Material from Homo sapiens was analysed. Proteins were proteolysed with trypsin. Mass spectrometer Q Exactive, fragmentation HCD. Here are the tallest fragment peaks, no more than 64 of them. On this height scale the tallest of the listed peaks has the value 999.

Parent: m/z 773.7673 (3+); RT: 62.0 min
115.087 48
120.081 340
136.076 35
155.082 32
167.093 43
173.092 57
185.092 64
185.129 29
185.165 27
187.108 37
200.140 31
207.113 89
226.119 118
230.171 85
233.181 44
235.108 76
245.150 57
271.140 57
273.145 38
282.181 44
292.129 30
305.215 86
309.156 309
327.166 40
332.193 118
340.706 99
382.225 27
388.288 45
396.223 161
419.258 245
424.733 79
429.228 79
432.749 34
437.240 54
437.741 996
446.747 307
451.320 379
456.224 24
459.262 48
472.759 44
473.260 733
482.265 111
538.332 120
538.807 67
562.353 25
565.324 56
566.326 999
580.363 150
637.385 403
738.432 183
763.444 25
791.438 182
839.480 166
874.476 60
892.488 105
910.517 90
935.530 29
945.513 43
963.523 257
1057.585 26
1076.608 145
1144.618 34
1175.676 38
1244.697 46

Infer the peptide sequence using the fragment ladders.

The neutral mass is 2318.280 Da for the 3+ precursor at m/z 773.7673.

From a start of water plus a proton (19.018), the y ions read from the C-terminal end:
y1 451.320: +432.302 = K(+304.21)
y2 580.363: +129.043 = E
y3 637.385: +57.022 = G
y4 738.432: +101.047 = T
y5 839.480: +101.048 = T
y6 910.517: +71.037 = A
y7 1057.585: +147.068 = F
y8 1144.618: +87.033 = S
Spacing between the final y ion and MH+: 1174.67 = a stretch that the mass alone does not identify

b ions read from the N-terminal end; the starting point is a proton (1.007):
b1 419.258: +418.251 = N with the terminal +304.21
b2 566.326: +147.068 = F
b4 791.438: +225.112 = a gap that may be P + Q (this step gives no order)
b5 892.488: +101.050 = T
b6 963.523: +71.035 = A
b7 1076.608: +113.085 = L/I
b8 1175.676: +99.068 = V

Putting the steps together: [TMTpro]-NF<gap 225.112>TALVSFATTGEK[TMTpro]. This is not a full sequence. I and L are not distinguished.

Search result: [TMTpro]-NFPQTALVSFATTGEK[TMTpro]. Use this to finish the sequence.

PQ accounts for the 225.112 gap (calc. 225.111).
Peptide mass: 2318.277 Da (calculated).

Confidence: secure, 99%
Assigned peaks: {"immonium F": 120.08, "int(TA-H2O)": 155.08, "int(TA)": 173.09, "int(AL)": 185.13, "int(VS)": 187.11, "int(SF-CO)": 207.11, "int(PQ)": 226.12, "int(SF)": 235.11, "whole tag": 305.22, "int(PQT-H2O)": 309.16, "int(PQT)": 327.17, "b1": 419.26, "y1": 451.32, "a2": 538.33, "y2-H2O": 562.35, "b2": 566.33, "y2": 580.36, "y3": 637.39, "y4": 738.43, "a4": 763.44, "b4": 791.44, "y5": 839.48, "b5-H2O": 874.48, "b5": 892.49, "y6": 910.52, "a6": 935.53, "b6-H2O": 945.51, "b6": 963.52, "y7": 1057.59, "b7": 1076.61, "y8": 1144.62, "b8": 1175.68, "b9-H2O": 1244.70}